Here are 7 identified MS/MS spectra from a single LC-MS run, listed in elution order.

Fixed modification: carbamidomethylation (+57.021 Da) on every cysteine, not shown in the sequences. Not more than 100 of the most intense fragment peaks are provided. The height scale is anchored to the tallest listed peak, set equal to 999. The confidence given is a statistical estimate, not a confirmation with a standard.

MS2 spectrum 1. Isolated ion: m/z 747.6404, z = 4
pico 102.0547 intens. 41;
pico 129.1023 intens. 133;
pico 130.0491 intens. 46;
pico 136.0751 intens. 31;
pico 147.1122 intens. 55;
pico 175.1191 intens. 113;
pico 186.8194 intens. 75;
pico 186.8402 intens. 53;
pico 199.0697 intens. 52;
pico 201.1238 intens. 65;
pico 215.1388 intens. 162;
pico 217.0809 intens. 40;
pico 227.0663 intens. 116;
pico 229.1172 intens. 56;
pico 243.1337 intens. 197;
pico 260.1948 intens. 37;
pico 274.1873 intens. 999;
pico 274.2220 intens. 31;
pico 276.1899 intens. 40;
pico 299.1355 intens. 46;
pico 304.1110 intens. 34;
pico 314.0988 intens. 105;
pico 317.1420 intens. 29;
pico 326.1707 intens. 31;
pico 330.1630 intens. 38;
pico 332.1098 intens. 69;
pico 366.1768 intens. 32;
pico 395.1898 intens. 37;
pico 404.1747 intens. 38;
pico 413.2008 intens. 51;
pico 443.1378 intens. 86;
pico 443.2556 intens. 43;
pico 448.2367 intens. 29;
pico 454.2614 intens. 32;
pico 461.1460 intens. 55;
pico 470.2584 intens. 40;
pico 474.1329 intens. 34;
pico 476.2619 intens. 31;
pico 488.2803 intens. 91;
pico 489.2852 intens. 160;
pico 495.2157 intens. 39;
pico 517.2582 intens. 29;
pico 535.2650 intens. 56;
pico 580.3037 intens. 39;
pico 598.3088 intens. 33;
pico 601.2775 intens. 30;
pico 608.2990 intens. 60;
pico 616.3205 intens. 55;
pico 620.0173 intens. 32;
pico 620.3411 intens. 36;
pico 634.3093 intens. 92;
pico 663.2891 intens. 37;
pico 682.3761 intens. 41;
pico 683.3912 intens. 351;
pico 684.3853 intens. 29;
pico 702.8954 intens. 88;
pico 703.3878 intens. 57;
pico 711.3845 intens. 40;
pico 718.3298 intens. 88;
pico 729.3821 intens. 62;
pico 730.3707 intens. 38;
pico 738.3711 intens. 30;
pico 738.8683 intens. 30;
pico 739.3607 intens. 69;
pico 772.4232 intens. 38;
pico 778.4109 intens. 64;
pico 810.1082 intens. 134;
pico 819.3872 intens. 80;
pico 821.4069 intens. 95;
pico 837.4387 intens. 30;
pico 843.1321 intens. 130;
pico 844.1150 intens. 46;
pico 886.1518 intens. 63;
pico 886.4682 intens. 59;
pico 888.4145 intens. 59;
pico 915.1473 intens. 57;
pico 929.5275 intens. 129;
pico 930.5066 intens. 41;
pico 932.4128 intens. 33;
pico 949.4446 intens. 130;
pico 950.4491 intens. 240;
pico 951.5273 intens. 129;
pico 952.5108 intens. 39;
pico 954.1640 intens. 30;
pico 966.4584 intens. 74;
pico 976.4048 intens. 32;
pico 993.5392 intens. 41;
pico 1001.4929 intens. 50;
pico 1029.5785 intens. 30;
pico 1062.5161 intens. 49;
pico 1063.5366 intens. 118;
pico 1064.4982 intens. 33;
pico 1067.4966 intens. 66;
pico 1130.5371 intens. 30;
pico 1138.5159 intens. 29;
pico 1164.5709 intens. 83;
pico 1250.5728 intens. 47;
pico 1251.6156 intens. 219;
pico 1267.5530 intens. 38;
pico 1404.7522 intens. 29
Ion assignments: a(1) = 102.0547, y(1)-H2O = 129.1023, b(1) = 130.0491, y(1) = 147.1122, a(2) = 217.0809, b(2)-H2O = 227.0663, y(2) = 260.1948, a(3) = 304.1110, b(3)-H2O = 314.0988, int PEV = 326.1707, b(3) = 332.1098, b(4)-H2O = 443.1378, int KPEV = 454.2614, b(4) = 461.1460, y(8)++ = 476.2619, y(16)+++ = 620.0173, y(12)++ = 702.8954, y(21)+++ = 810.1082, y(7)-NH3 = 837.4387, y(22)+++ = 843.1321, y(23)+++ = 886.1518, y(24)+++ = 915.1473, y(16)++ = 929.5275, y(8) = 951.5273
Call: (ac)-SDSEVNQEAKPEVKPEVKPETHINLK (0.90)
Mods: acetylation on the N-terminus
Monoisotopic mass: 2986.5247 Da
Bond coverage: 10 of 25
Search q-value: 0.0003
Order not fixed by the main ion series: N6-K10, P11-K14, P15-K18, P19-N24

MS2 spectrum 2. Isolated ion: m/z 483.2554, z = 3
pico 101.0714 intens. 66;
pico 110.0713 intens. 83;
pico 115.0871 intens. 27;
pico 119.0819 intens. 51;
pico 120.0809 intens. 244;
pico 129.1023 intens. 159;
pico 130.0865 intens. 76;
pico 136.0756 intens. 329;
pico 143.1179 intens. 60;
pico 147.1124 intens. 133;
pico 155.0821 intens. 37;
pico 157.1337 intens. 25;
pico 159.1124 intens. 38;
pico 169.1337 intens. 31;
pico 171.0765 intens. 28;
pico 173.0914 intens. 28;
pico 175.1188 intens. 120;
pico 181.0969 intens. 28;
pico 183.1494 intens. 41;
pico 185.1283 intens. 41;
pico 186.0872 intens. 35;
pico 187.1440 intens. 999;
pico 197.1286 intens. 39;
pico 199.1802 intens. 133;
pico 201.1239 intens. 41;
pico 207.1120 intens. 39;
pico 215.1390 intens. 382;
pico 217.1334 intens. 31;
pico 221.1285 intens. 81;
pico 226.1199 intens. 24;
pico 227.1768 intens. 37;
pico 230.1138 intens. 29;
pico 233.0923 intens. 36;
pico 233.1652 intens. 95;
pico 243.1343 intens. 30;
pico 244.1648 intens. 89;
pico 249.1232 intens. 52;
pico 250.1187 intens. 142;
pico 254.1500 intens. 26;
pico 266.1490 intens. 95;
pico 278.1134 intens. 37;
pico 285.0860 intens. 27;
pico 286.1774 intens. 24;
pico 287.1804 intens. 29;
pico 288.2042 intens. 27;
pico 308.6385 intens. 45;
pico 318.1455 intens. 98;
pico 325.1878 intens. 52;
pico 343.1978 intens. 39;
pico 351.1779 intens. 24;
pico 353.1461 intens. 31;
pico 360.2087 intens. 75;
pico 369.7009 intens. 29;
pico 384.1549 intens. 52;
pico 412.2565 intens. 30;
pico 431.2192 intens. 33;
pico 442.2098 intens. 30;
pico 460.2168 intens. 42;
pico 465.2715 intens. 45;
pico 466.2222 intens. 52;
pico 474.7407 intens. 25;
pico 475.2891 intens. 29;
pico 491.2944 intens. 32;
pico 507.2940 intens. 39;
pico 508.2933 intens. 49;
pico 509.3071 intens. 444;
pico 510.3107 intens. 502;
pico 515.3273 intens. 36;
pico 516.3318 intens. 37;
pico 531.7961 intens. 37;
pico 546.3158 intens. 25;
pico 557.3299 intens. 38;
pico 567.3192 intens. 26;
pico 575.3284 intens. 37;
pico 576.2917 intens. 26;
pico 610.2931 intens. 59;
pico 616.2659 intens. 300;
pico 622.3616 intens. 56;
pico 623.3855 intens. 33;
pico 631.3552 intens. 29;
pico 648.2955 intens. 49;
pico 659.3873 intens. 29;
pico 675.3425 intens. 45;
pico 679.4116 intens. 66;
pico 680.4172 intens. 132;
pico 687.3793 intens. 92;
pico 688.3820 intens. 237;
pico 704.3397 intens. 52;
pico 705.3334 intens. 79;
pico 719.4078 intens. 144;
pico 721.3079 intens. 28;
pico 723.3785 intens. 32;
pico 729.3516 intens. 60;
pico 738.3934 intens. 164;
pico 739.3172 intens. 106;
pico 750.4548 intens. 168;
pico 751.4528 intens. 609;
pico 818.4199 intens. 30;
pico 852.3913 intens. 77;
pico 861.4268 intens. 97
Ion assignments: immonium F = 120.0809, y(1)-H2O = 129.1023, y(1)-NH3 = 130.0865, y(1) = 147.1124, b(5)++ = 308.6385, y(6)++ = 360.2087, y(4) = 475.2891, b(5) = 616.2659, y(5) = 622.3616, y(6) = 719.4078, b(6) = 729.3516
Call: TNREDIPFNTIK (0.90)
Mods: none
Monoisotopic mass: 1446.7467 Da
Bond coverage: 5 of 11
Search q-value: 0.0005
Order not fixed by the main ion series: T1-D5, N9-I11

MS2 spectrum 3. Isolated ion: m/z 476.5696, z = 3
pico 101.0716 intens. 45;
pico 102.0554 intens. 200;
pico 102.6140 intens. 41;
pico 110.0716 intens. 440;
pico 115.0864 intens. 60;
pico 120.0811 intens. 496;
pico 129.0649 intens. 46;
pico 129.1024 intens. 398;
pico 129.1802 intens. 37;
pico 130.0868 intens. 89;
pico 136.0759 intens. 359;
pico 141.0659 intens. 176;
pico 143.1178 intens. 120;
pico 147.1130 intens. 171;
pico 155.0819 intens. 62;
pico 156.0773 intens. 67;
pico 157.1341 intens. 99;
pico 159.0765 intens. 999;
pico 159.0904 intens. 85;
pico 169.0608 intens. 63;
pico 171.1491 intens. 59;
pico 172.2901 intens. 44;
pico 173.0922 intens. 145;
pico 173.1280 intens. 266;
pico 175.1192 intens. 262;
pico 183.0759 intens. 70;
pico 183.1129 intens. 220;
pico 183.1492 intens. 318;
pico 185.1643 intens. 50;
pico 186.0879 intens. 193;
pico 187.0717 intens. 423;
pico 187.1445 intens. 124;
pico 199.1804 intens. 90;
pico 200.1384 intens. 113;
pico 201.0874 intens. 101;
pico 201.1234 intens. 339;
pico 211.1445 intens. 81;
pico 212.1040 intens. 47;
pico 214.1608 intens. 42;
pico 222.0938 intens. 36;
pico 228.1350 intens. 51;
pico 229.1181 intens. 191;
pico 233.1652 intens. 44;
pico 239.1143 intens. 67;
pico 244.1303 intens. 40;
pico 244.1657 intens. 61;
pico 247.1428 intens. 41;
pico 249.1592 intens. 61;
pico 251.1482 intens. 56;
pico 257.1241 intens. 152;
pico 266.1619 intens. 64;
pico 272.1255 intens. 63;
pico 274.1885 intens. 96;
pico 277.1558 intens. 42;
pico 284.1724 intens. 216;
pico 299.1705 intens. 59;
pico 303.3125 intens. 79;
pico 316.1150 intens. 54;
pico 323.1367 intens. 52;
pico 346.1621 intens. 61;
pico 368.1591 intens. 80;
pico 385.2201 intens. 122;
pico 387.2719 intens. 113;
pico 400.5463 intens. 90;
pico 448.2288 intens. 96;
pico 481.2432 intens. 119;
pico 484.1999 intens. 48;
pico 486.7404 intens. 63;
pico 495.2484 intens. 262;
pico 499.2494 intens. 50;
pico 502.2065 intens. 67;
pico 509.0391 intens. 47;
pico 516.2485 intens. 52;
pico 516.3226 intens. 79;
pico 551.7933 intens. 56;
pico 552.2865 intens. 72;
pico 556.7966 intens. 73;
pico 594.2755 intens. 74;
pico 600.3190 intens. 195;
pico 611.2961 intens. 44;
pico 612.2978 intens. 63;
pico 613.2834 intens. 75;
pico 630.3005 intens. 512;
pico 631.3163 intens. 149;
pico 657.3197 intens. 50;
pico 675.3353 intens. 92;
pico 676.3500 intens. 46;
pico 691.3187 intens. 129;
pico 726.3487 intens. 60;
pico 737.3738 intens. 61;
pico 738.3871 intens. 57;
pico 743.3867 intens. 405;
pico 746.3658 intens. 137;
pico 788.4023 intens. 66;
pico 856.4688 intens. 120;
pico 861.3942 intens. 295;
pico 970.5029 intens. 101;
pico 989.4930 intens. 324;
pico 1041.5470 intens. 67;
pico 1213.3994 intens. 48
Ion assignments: immonium E = 102.0554, immonium H = 110.0716, y(1)-H2O = 129.1024, y(1)-NH3 = 130.0868, y(1) = 147.1130, a(2) = 159.0765, b(2)-H2O = 169.0608, b(2) = 187.0717, int AAN = 257.1241, y(2)-H2O = 266.1619, int AEA = 272.1255, y(2) = 284.1724, int ANL = 299.1705, b(3) = 316.1150, y(3) = 385.2201, int NMTH = 484.1999, y(10)++ = 556.7966, y(5)-H2O = 612.2978, y(5)-NH3 = 613.2834, y(5) = 630.3005, y(6) = 743.3867, y(7) = 856.4688, y(8) = 970.5029, y(9) = 1041.5470
Call: DAEAANLINMTHK (0.99)
Mods: none
Monoisotopic mass: 1426.6875 Da
Bond coverage: 10 of 12
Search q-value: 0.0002
Order not fixed by the main ion series: D1-A2, N9-M10

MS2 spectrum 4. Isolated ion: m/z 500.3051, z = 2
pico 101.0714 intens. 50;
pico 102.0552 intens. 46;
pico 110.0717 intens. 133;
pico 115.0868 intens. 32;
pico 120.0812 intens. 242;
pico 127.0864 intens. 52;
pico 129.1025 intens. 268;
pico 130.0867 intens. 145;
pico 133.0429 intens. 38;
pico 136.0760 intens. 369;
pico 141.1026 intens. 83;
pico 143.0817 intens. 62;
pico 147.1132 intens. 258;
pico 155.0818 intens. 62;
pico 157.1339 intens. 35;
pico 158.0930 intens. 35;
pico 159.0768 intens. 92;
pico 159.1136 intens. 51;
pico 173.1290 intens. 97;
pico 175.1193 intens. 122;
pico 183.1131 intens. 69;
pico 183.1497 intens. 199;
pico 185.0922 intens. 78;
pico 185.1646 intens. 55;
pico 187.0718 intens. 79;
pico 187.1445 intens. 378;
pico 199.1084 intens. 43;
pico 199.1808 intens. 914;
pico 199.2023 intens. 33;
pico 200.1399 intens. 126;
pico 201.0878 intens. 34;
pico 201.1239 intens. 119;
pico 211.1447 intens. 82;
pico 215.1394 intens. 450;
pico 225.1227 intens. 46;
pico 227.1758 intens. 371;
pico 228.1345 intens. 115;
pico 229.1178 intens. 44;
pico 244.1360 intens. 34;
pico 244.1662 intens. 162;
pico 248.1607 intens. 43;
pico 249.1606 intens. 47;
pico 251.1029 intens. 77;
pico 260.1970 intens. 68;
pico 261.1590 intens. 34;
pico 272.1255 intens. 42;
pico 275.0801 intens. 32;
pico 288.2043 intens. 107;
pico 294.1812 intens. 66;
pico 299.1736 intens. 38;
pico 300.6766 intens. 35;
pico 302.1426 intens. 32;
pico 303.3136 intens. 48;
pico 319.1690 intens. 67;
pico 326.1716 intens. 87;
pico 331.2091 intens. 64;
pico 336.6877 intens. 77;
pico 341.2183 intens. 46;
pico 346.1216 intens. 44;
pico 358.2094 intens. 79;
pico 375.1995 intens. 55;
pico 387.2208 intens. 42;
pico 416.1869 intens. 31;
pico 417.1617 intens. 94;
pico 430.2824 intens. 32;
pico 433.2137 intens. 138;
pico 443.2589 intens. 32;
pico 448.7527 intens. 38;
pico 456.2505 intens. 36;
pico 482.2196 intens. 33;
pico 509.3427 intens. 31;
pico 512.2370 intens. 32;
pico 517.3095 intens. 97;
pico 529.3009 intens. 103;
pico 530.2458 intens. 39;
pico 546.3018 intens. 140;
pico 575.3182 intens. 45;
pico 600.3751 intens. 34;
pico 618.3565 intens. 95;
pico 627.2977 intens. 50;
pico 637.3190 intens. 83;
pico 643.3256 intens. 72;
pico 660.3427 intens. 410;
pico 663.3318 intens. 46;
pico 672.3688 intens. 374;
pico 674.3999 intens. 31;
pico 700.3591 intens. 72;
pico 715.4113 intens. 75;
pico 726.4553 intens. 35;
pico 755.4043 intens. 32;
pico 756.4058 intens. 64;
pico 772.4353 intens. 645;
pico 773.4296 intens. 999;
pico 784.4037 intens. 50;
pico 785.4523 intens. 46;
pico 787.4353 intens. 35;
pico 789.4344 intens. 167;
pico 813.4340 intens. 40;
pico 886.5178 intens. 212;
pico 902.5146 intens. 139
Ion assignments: y(1)-NH3 = 158.0930, y(1) = 175.1193, a(2) = 199.1808, b(2) = 227.1758, y(2)-H2O = 244.1360, y(3)-NH3 = 302.1426, y(3) = 319.1690, int LLN = 341.2183, y(7)++ = 387.2208, y(4)-NH3 = 416.1869, y(4) = 433.2137, y(5) = 546.3018, y(6)-NH3 = 643.3256, y(6) = 660.3427, y(7)-NH3 = 756.4058, y(7) = 773.4296, y(8) = 886.5178
Call: ILLNINGSR (0.90)
Mods: none
Monoisotopic mass: 998.5873 Da
Bond coverage: 7 of 8
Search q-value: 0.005
Order not fixed by the main ion series: G7-S8

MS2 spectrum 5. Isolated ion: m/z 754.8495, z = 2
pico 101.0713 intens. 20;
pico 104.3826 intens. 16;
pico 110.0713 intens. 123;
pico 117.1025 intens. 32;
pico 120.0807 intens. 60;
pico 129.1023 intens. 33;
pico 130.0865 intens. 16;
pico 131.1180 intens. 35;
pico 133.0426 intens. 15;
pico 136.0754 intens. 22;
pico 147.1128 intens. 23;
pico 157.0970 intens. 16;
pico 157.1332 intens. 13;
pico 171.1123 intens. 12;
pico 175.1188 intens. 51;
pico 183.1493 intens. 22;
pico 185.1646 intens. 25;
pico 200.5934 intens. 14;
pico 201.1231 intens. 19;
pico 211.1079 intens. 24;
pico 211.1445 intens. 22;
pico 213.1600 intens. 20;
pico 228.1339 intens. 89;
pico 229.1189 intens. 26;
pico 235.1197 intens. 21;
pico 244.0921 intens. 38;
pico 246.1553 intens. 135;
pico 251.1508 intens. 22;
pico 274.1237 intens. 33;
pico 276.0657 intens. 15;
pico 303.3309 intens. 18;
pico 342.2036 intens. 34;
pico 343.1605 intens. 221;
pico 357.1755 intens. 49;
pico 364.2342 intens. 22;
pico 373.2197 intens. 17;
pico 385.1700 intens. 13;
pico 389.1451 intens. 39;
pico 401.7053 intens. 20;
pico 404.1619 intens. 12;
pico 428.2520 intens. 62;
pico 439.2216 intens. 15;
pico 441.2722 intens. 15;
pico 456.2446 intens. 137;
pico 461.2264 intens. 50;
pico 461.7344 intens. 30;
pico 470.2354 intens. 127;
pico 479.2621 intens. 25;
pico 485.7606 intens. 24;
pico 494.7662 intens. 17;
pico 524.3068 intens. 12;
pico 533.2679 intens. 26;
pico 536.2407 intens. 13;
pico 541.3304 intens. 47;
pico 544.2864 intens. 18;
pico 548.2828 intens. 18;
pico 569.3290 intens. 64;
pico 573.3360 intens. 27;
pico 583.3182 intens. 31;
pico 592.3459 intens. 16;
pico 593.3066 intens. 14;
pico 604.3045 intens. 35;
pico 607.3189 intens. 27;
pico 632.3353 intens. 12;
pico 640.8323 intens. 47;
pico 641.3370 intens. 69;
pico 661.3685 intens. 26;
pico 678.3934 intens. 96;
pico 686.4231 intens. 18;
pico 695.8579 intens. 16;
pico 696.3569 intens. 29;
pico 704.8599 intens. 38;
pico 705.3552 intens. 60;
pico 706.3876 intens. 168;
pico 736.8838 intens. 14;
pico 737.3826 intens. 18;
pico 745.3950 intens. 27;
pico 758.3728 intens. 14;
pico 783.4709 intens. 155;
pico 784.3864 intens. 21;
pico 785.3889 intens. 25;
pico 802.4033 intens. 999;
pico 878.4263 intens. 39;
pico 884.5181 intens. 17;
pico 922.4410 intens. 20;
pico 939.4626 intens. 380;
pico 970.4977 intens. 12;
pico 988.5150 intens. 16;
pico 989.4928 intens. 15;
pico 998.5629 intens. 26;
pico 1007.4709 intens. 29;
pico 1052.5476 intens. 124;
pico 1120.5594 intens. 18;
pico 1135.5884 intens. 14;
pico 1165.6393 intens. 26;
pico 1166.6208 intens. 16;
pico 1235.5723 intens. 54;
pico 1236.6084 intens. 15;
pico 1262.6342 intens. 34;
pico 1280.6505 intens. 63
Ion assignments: immonium Q = 101.0713, y(1)-H2O = 129.1023, y(1)-NH3 = 130.0865, immonium C(cam) = 133.0426, y(1) = 147.1128, b(2) = 274.1237, b(3) = 389.1451, y(4) = 536.2407, y(7) = 878.4263, y(8) = 1007.4709, y(9) = 1120.5594, y(10) = 1235.5723
Call: LCDLETQLEMEK (0.90)
Mods: only the fixed ones
Monoisotopic mass: 1507.6898 Da
Bond coverage: 6 of 11
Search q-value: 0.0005
Order not fixed by the main ion series: L1-C2, T6-L8, E9-E11

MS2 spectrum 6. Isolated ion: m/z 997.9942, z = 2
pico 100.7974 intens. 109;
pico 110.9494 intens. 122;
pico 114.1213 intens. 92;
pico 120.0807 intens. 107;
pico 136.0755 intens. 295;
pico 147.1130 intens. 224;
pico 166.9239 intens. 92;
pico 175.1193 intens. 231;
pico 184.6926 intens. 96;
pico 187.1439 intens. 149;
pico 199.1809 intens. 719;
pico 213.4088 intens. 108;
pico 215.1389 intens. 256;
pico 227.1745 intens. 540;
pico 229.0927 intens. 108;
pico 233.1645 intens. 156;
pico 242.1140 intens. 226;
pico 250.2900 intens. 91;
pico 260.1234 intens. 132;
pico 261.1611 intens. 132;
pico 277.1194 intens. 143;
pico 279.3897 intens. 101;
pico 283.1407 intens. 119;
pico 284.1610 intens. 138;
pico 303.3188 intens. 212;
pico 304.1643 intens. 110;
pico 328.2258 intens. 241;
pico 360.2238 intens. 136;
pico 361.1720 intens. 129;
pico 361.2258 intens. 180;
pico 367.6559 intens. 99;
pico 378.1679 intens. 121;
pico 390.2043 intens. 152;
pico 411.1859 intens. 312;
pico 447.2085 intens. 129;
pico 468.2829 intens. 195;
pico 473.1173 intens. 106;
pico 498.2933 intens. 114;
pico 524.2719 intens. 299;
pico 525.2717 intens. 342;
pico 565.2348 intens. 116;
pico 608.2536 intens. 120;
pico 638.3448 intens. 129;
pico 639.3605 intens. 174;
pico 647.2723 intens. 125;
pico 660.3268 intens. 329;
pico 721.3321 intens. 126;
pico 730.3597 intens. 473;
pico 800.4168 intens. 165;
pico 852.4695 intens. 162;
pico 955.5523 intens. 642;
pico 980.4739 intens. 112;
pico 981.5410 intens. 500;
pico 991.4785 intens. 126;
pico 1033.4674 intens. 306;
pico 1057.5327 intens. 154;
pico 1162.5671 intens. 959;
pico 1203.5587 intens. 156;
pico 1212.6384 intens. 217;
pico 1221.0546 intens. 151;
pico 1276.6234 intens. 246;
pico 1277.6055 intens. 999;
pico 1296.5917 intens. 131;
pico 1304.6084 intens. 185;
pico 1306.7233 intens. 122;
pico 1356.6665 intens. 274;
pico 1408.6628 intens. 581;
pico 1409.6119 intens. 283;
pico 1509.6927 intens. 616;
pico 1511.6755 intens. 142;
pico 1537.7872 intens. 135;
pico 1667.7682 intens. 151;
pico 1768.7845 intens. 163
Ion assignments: immonium Y = 136.0755, y(1) = 175.1193, a(2) = 199.1809, b(2) = 227.1745, int TSA-H2O = 242.1140, int TSA = 260.1234, y(2) = 304.1643, b(3) = 328.2258, int TSAT = 361.1720, b(5)-H2O = 468.2829, y(5) = 660.3268, y(9) = 1162.5671, y(10) = 1277.6055, y(11) = 1408.6628, y(12) = 1509.6927, y(14) = 1667.7682, y(15) = 1768.7845
Call: IITSATMDYPEINLEER (0.99)
Mods: none
Monoisotopic mass: 1993.9667 Da
Bond coverage: 9 of 16
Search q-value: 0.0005
Order not fixed by the main ion series: S4-A5, Y9-I12, N13-E15

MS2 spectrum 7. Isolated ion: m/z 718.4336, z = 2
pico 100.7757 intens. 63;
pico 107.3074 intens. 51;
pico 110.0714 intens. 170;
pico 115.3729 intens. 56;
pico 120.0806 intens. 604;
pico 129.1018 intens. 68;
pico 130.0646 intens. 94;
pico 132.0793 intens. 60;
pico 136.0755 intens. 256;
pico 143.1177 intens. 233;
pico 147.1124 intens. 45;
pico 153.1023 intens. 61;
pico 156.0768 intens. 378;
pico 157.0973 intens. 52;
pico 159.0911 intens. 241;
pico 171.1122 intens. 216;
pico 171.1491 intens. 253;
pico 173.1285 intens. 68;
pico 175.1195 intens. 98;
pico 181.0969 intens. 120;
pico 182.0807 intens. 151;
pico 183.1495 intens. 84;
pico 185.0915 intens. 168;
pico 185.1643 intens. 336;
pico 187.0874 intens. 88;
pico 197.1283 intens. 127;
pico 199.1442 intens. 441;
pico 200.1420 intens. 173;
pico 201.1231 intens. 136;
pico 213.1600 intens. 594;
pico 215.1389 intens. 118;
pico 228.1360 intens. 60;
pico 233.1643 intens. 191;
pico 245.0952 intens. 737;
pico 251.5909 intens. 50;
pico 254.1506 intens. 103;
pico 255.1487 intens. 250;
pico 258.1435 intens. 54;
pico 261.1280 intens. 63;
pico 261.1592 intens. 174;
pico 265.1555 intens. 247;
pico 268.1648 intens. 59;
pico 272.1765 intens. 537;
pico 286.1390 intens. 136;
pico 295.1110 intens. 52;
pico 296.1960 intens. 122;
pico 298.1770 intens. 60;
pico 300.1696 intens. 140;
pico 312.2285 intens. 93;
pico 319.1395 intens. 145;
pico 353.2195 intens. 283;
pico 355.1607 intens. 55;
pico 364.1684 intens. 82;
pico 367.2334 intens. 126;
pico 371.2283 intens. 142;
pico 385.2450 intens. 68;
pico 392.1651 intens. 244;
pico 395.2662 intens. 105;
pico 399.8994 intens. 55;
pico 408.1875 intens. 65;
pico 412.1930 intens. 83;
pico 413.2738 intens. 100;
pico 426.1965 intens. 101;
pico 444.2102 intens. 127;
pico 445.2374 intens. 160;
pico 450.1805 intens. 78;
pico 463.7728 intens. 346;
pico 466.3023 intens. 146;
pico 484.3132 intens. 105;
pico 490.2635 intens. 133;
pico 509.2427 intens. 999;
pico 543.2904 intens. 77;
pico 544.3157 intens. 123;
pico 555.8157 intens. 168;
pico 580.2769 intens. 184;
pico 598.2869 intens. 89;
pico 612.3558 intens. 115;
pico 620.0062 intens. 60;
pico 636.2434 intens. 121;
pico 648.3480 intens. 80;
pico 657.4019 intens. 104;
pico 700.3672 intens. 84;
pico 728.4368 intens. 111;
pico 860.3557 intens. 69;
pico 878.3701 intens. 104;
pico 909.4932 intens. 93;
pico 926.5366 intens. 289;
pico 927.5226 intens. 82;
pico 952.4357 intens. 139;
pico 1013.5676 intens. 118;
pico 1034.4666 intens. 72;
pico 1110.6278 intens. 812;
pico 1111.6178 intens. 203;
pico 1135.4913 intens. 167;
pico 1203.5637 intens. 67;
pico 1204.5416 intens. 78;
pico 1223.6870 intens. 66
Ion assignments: y(1) = 175.1195, a(2) = 185.1643, b(2) = 213.1600, int SPT = 286.1390, int LPS = 298.1770, y(9)++ = 463.7728, y(5) = 544.3157, y(11)++ = 555.8157, y(12)++ = 612.3558, y(6) = 657.4019, y(7) = 728.4368, y(9) = 926.5366, y(10) = 1013.5676, y(11) = 1110.6278
Call: LVLPSPTALANLAR (0.99)
Mods: none
Monoisotopic mass: 1434.8558 Da
Bond coverage: 8 of 13
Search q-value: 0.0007
Order not fixed by the main ion series: L1-V2, P6-T7, A10-A13

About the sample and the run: The digestion used trypsin. Fragmentation used: HCD.